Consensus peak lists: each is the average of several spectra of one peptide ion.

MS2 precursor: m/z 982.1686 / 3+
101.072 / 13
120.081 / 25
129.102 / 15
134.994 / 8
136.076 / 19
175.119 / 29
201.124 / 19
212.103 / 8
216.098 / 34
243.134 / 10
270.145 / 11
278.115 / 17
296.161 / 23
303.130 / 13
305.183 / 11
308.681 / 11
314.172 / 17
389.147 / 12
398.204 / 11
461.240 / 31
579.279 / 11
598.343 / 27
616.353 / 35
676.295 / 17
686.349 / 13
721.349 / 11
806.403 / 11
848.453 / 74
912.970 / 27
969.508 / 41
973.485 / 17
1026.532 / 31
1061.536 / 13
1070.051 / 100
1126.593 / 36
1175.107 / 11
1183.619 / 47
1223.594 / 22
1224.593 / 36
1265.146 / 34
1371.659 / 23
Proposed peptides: {"LSSQYNLSNLEPNIQIWNVDLRGDR": "very high, 99%"}
Mods: none
Calculated monoisotopic mass: 2943.4839 Da
Cleavages seen: 12 of 24
From protein: Uncharacterized protein YcgB (ycgB, P29013)
Protein positions: 429-453
Organism: Escherichia coli
Order not fixed by the main ion series: L1-S2, S3-Q4, P12-I14, Q15-D20, L21-D24
Fragment ions: imm Q 101.072 | imm Y 136.076 | y1 175.119 | b2 201.124 | PN internal 212.103 | SQ internal 216.098 | y4-18^2+ 243.134 | b3-18 270.145 | YN internal 278.115 | SSQ internal 303.130 | y5^2+ 308.681 | b4-18 398.204 | b5 579.279 | y5-18 598.343 | y5 616.353 | b6-17 676.295 | y11^2+ 686.349 | b7 806.403 | y14^2+ 848.453 | y15^2+ 912.970 | y16^2+ 969.508 | y17^2+ 1026.532 | y18-17^2+ 1061.536 | y18^2+ 1070.051 | y19^2+ 1126.593 | y20-17^2+ 1175.107 | y20^2+ 1183.619 | y21^2+ 1265.146

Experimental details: Derived from Escherichia coli. Fragmentation: HCD.